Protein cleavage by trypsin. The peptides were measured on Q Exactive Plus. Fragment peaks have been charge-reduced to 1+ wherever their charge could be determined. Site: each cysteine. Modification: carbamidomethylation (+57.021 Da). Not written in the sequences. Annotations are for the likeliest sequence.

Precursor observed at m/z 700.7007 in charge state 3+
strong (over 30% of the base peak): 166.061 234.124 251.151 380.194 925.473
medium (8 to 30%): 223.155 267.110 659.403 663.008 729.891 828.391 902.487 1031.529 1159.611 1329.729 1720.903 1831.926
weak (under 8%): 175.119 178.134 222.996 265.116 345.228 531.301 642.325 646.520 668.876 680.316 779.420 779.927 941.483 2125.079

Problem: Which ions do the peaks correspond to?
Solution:
ion	m/z
y1 +R	175.12
y3 +LG	345.23
y4 +W	531.30
y5 +K	659.40
y7 +NE	902.49
y8 +E	1031.53
y9 +K	1159.61
y11 +GL	1329.73
y12²⁺ +E	729.89
y13²⁺ +V	779.42
y14 +Y	1720.90
y15²⁺ +E	925.47
y16³⁺ +H	663.01
b2 +LH	251.15
b3 +E	380.19
b5 +YV	642.33
b7 +EG	828.39
b8 +L	941.48
y15-H2O	1831.93
a2	223.16
int HE	267.11
y13²⁺ iso1	779.93

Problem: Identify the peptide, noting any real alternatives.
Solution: LHEYVEGLKENEKWLGR (secure)